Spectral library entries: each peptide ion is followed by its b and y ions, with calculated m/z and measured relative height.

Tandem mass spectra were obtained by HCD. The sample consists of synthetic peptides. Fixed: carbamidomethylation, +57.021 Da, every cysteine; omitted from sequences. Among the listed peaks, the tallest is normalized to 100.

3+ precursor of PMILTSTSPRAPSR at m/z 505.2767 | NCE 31
175.119	6	y(1)
229.101	32	b(2)
342.185	11	b(3)
359.204	1	y(3)
385.717	1	y(7)^2
430.241	1	y(4)
436.241	1	y(8)^2
479.757	7	y(9)^2
530.281	33	y(10)^2
578.313	1	b(11)^2
586.823	60	y(11)^2
643.365	100	y(12)^2
708.885	46	y(13)^2

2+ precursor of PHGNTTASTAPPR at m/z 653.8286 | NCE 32
235.119	63	b(2)
369.224	16	y(3)
605.302	91	y(12)^2
628.341	8	y(6)
699.378	8	y(7)
800.426	11	y(8)
901.474	10	y(9)
1015.517	9	y(10)
1072.538	100	y(11)

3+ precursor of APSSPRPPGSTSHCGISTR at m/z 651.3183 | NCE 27
169.097	16	b(2)
175.119	10	y(1)
343.161	12	b(4)
415.701	22	y(7)^2
533.304	15	y(5)
630.310	25	b(13)^2
693.335	38	y(6)
710.325	20	b(14)^2
795.378	7	b(16)^2
805.397	30	y(15)^2
830.394	14	y(7)
848.913	26	y(16)^2
892.429	100	y(17)^2
940.955	19	y(18)^2
1035.522	9	b(11)
1122.554	18	b(12)

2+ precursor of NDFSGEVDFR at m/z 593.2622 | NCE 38
175.119	14	y(1)
230.077	34	b(2)
322.187	100	y(2)
333.166	1	y(5)^2
377.146	12	b(3)
437.214	6	y(3)
464.178	1	b(4)
536.283	10	y(4)
650.242	1	b(6)
665.325	4	y(5)
722.347	26	y(6)
809.379	42	y(7)
956.447	17	y(8)
1071.474	2	y(9)

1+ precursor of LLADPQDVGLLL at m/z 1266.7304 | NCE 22
413.239	1	b(4)
510.292	1	b(5)
514.360	1	y(5)
629.387	1	y(6)
638.351	9	b(6)
753.378	17	b(7)
757.445	1	y(7)
852.446	91	b(8)
854.498	46	y(8)
909.468	23	b(9)
969.525	10	y(9)
1022.552	84	b(10)
1040.562	6	y(10)
1135.636	100	b(11)
1153.646	1	y(11)